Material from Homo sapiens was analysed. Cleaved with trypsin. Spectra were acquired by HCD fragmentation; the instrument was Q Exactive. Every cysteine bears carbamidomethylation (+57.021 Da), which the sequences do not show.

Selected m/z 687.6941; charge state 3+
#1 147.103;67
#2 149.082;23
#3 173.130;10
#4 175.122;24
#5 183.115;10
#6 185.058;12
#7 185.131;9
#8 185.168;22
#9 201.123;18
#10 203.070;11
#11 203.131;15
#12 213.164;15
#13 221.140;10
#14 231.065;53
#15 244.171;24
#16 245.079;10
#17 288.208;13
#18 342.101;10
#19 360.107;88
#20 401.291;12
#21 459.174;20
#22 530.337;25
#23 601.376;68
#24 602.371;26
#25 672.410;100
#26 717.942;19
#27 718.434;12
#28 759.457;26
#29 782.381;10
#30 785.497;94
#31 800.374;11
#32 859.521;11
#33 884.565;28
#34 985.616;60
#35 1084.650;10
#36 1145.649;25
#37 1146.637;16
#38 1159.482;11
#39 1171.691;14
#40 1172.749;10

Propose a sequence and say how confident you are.
DDEVGDGTTSVTVLAAELLR (99%)

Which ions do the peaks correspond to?
mz,ion
175.122,y1+
288.208,y2+
401.291,y3+
530.337,y4+
601.376,y5+
672.410,y6+
785.497,y7+
884.565,y8+
985.616,y9+
231.065,b2+
360.107,b3+
459.174,b4+
342.101,b3-H2O+
1159.482,b12-H2O+
203.070,a2+
185.131,internal LA
185.168,internal VL-CO
213.164,internal VL
245.079,internal DE

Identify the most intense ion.
m/z 672.410 represents y6+, namely the last 6 residues (AAELLR), charge 1+.

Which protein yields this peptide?
T-complex protein 1 subunit beta (CCT2, P78371), residues 92 to 111.

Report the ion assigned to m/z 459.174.
The peak at m/z 459.174 belongs to b4+, i.e. the first 4 residues (DDEV), charge 1+.